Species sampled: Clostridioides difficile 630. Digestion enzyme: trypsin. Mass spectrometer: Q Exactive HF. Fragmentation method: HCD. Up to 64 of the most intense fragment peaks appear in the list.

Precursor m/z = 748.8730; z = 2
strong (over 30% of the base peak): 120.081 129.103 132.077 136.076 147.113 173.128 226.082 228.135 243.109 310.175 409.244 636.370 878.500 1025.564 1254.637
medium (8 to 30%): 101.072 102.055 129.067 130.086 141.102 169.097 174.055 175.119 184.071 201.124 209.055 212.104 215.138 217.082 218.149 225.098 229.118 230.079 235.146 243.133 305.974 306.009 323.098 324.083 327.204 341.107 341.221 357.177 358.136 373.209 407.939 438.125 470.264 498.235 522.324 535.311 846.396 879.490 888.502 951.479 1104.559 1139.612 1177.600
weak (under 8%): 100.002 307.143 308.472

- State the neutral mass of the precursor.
  Take the m/z, subtract 1.00728, multiply what remains by 2, and you get 1495.731 Da.

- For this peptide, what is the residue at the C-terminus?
  Lysine, symbol K.

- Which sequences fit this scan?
  NQDNFEINIVYK [high]

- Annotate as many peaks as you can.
  101.07 imm Q
102.06 imm E
120.08 imm F
129.10 y1-H2O
130.09 y1-NH3
136.08 imm Y
147.11 y1
215.14 int. EI-CO
225.10 b2-H2O
226.08 b2-NH3
228.14 int. IN
230.08 int. DN
243.11 b2
243.13 int. EI
310.18 y2
327.20 int. NIV
341.11 b3-NH3
341.22 int. INI
357.18 int. EIN
358.14 b3
409.24 y3
470.26 int. EINI
522.32 y4
636.37 y5
878.50 y7
1025.56 y8
1139.61 y9
1254.64 y10

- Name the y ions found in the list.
  y1, y2, y3, y4, y5, y7, y8, y9 and y10.

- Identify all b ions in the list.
  b2 and b3.

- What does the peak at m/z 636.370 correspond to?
  m/z 636.370 is assigned as y5, that is, the last 5 residues (NIVYK), charge 1+.

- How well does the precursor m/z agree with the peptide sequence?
  Theoretical m/z = 748.8726, thus error = +0.5 ppm.